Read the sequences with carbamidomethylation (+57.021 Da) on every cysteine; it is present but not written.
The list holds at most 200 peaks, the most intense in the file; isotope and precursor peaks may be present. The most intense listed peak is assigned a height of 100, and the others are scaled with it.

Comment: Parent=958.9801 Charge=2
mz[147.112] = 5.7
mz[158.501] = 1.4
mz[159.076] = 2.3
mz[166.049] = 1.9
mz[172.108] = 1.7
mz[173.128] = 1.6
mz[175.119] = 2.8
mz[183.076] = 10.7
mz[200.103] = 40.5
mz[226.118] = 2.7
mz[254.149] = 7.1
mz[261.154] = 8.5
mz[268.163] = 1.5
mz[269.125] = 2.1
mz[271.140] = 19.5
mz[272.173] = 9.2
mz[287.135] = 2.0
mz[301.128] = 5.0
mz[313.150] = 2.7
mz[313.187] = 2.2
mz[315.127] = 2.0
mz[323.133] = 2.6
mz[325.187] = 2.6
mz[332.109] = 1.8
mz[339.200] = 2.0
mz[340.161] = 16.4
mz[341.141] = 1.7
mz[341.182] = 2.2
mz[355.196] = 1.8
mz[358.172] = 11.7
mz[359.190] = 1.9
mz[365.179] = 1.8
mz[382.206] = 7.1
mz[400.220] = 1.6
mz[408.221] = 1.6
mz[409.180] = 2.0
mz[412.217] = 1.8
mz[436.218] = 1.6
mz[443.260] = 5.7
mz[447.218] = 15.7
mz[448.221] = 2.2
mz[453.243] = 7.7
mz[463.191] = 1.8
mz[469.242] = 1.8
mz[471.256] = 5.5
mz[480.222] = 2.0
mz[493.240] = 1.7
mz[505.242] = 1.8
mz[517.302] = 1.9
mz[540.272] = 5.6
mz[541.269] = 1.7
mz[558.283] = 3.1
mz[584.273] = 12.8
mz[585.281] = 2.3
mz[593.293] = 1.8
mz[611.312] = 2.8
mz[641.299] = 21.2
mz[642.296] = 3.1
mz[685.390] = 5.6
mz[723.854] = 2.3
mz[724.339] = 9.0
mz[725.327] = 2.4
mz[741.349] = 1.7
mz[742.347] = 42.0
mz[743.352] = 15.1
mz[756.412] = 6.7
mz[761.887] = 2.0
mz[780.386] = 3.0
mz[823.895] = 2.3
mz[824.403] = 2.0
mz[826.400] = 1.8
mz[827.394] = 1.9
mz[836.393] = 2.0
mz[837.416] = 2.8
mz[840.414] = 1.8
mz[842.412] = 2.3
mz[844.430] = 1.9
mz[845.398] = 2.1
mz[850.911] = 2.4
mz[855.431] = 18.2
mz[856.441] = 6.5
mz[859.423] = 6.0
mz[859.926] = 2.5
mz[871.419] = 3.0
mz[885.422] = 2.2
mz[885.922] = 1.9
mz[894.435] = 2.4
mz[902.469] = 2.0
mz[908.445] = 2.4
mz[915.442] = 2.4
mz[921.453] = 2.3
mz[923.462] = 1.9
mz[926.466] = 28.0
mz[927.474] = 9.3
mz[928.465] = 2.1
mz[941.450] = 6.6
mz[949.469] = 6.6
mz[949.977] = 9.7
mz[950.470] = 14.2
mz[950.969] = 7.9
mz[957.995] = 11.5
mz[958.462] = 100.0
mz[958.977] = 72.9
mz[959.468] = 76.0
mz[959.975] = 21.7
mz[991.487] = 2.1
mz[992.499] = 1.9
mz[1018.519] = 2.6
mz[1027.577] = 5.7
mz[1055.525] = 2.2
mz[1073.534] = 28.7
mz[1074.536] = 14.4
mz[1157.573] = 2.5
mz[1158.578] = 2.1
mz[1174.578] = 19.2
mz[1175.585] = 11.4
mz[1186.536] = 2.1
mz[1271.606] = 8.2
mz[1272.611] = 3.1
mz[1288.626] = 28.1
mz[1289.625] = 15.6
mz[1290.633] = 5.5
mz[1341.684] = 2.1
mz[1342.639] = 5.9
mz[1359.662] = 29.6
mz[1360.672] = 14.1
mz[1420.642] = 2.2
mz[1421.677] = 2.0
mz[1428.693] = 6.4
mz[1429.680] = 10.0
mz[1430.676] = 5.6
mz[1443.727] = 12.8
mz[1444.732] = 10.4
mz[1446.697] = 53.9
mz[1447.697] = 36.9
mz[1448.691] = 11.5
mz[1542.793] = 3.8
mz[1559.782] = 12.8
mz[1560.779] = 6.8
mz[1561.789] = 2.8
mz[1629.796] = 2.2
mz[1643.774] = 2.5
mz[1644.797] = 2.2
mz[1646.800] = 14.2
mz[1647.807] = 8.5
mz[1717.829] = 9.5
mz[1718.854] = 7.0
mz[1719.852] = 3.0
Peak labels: 147.11: y1+, 159.08: AS internal, 172.11: a2+, 183.08: b2-NH3+, 200.10: b2+, 261.15: y2+, 269.13: QAS-H2O internal, 271.14: b3+, 287.14: QAS internal, 340.16: b4-H2O+, 341.14: b4-NH3+, 358.17: b4+, 359.19: ASLS internal, 400.22: QASL internal, 443.26: a5+, 447.22: y4+, 448.22: y4+ isotope, 453.24: b5-H2O+, 471.26: b5+, 540.27: b6-H2O+, 558.28: b6+, 584.27: y5+, 585.28: y5+ isotope, 611.31: b7-H2O+, 641.30: y6+, 642.30: y6+ isotope, 723.85: y14++, 724.34: y7-H2O+, 725.33: y7-NH3+, 742.35: y7+, 743.35: y7+ isotope, 780.39: y15++, 823.90: y16++, 824.40: y16++ isotope, 826.40: b9-H2O+, 827.39: b9-NH3+, 837.42: y8-H2O+, 850.91: y17-NH3++, 855.43: y8+, 856.44: y8+ isotope, 859.42: y17++, 859.93: y17++ isotope, 908.45: y9-H2O+, 923.46: y18++, 926.47: y9+, 927.47: y9+ isotope, 949.98: precursor-H2O++, 950.47: precursor-NH3++, 950.97: precursor-NH3++ isotope, 958.98: precursor++, 991.49: b10+, 992.50: b10+ isotope, 1055.53: y10-H2O+, 1073.53: y10+, 1074.54: y10+ isotope, 1157.57: b12-H2O+, 1158.58: b12-H2O+ isotope, 1174.58: y11+, 1175.59: y11+ isotope, 1271.61: y12-NH3+, 1272.61: y12-NH3+ isotope, 1288.63: y12+, 1289.63: y12+ isotope, 1290.63: y12+ 2nd isotope, 1342.64: y13-NH3+, 1359.66: y13+, 1360.67: y13+ isotope, 1428.69: y14-H2O+, 1429.68: y14-NH3+, 1430.68: y14-NH3+ isotope, 1446.70: y14+, 1447.70: y14+ isotope, 1448.69: y14+ 2nd isotope, 1559.78: y15+, 1560.78: y15+ isotope, 1561.79: y15+ 2nd isotope, 1629.80: y16-NH3+, 1646.80: y16+, 1647.81: y16+ isotope, 1717.83: y17+
Top candidate: AQASLSANTFAITGHGENK 99%
Modifications: none
Elemental formula: C81H129N25O29
Cleavages seen: 17 of 18
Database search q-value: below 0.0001
From protein: Transcription factor BTF3 (100114193, A0A7M7GC88)
Measured neutral mass: 1915.946 Da

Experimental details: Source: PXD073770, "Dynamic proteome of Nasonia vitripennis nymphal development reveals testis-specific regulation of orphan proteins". The sample derives from Nasonia vitripennis. Peptides were produced with trypsin as the protease. Spectrometer: Q Exactive HF.